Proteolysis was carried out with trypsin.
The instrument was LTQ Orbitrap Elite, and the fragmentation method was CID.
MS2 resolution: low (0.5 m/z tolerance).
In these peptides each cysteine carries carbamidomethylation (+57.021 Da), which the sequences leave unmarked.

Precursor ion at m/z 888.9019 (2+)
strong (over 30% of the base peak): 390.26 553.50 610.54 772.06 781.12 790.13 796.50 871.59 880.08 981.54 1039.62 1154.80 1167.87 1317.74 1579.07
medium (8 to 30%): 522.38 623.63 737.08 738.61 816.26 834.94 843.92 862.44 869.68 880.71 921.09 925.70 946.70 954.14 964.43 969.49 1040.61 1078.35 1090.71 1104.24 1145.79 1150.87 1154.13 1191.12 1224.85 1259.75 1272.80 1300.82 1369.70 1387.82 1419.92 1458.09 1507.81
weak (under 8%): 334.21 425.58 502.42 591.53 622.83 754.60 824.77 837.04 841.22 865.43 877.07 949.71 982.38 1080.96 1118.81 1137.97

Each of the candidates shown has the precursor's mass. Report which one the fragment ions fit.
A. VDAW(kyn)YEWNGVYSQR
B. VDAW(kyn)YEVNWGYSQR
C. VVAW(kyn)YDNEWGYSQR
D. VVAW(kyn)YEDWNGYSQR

It's C: VVAW(kyn)YDNEWGYSQR. The counts of b and y ions that match are 5 for A, 8 for B, 18 for C and 13 for D.

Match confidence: 0.90
Peak identities: 390.26 (y3), 553.50 (y4), 610.54 (y5), 796.50 (y6), 925.70 (y7), 1039.62 (y8), 1154.80 (y9), 1317.74 (y10), 1507.81 (y11), 754.60 (y11++), 1579.07 (y12), 790.13 (y12++), 623.63 (b5), 738.61 (b6), 981.54 (b8), 1167.87 (b9), 1224.85 (b10), 1387.82 (b11), 1300.82 (y10-NH3), 1369.70 (b11-H2O), 824.77 (a7), 880.08 (prec-H2O++), 982.38 (b8 isotope), 1040.61 (y8 isotope)